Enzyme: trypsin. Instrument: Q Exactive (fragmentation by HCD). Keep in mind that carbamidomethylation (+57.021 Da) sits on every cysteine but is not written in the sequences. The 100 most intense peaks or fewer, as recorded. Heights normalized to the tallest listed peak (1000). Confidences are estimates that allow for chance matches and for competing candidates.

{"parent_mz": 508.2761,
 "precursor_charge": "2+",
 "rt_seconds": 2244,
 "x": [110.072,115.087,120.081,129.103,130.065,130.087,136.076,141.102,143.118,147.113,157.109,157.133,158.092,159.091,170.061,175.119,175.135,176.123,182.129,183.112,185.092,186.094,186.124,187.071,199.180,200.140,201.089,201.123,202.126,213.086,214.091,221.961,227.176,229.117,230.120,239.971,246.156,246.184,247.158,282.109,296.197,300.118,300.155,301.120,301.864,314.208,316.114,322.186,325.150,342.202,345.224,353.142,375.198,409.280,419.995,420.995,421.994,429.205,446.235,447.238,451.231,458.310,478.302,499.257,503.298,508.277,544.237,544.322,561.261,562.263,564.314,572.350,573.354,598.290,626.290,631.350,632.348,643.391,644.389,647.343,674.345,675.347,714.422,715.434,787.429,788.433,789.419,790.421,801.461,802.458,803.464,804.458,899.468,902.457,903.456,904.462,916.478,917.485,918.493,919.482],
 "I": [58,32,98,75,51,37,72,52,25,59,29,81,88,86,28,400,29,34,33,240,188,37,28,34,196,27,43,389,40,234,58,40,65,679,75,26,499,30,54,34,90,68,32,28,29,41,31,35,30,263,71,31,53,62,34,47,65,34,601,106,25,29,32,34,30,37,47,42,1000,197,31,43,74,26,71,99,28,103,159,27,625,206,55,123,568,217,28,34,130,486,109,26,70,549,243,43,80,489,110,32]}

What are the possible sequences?
IDLLDAEAR
Confidence: secure, 99%

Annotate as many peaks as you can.
157.109 -> y1-H2O+; 158.092 -> y1-NH3+; 175.119 -> y1+; 176.123 -> y1+ 13C; 187.071 -> internal DA; 199.180 -> internal LL-CO; 201.089 -> internal AE; 201.123 -> a2+; 202.126 -> a2+ 13C; 227.176 -> internal LL; 229.117 -> b2+; 230.120 -> b2+ 13C; 246.156 -> y2+; 247.158 -> y2+ 13C; 300.155 -> internal LDA; 314.208 -> a3+; 316.114 -> internal DAE; 342.202 -> b3+; 375.198 -> y3+; 429.205 -> y4-NH3+; 446.235 -> y4+; 447.238 -> y4+ 13C; 508.277 -> parent++; 544.237 -> y5-NH3+; 561.261 -> y5+; 562.263 -> y5+ 13C; 674.345 -> y6+; 675.347 -> y6+ 13C; 787.429 -> y7+; 788.433 -> y7+ 13C; 902.457 -> y8+; 903.456 -> y8+ 13C; 904.462 -> y8+ 13C2

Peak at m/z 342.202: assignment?
What appears at m/z 342.202 is b3+, namely the first 3 residues (IDL), charge 1+.

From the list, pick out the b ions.
b2 and b3.

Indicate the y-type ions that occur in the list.
y1, y2, y3, y4, y5, y6, y7 and y8.

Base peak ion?
mz=561.261; ion=y5+; description=the last 5 residues (DAEAR), charge 1+